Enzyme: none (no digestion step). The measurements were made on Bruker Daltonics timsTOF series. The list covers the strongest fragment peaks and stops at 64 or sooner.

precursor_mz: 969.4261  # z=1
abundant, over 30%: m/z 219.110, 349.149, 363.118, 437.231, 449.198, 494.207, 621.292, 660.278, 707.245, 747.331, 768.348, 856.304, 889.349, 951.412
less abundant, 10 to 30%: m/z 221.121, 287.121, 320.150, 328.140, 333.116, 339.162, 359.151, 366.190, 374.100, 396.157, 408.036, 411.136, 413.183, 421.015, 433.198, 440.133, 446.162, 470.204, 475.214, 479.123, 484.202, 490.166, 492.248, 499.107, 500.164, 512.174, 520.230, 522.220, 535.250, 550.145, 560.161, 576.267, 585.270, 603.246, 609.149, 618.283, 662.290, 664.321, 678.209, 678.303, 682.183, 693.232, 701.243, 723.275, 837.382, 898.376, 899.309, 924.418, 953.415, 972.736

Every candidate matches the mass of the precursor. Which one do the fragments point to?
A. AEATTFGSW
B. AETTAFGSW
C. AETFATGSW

The answer is C, AETFATGSW. The matched b and y ions number 4 for A, 4 for B and 6 for C.

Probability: 99%
Peak assignments:
349.149: y3
449.198: b4
492.248: a5
520.230: b5
621.292: b6
660.278: b7-H2O
678.303: b7
747.331: b8-H2O
898.376: y8
951.412: p-H2O